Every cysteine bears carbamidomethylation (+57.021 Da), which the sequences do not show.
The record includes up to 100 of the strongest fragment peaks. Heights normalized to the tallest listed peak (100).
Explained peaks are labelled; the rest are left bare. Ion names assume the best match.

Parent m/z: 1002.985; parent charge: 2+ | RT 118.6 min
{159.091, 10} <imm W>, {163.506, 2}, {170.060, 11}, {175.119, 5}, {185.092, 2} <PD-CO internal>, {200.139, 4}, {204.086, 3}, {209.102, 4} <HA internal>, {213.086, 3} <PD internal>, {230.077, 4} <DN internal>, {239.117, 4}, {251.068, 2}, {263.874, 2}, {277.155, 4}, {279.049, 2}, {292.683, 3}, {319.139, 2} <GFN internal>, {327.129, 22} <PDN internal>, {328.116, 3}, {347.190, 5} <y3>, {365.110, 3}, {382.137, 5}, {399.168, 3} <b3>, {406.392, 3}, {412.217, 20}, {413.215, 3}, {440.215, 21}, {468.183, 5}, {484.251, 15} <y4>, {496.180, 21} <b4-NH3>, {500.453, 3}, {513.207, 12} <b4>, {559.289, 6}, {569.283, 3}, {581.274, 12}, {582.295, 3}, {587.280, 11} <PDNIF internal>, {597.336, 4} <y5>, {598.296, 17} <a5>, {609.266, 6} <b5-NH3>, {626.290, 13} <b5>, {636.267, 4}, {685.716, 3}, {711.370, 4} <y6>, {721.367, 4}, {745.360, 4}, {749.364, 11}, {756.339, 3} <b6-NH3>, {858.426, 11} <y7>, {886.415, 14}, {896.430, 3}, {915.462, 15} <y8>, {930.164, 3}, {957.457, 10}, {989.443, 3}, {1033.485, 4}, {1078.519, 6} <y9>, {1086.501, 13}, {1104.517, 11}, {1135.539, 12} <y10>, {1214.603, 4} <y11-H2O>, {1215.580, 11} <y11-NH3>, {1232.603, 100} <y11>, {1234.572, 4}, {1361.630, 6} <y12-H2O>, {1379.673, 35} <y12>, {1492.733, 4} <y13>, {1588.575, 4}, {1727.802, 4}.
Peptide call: WPDNIFPGYGFNLHAEK [very high]
Modifications: none; Molecular formula: C96H129N23O25; Calculated monoisotopic mass: 2003.9530 Da; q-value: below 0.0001; Precursor neutral mass: 2003.955 Da; Stretches of unproven order: W1-D3, A15-K17

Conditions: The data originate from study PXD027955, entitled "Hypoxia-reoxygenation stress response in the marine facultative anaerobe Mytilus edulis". organism=Mytilus edulis. Sample details: material: digestive gland mitochondria; extract: phosphoprotein enrichment; treatment: hypoxia-reoxygenation (10 min anoxia, 15 min reoxygenation). Enzymatic digestion was performed using trypsin. Instrument used: Q Exactive.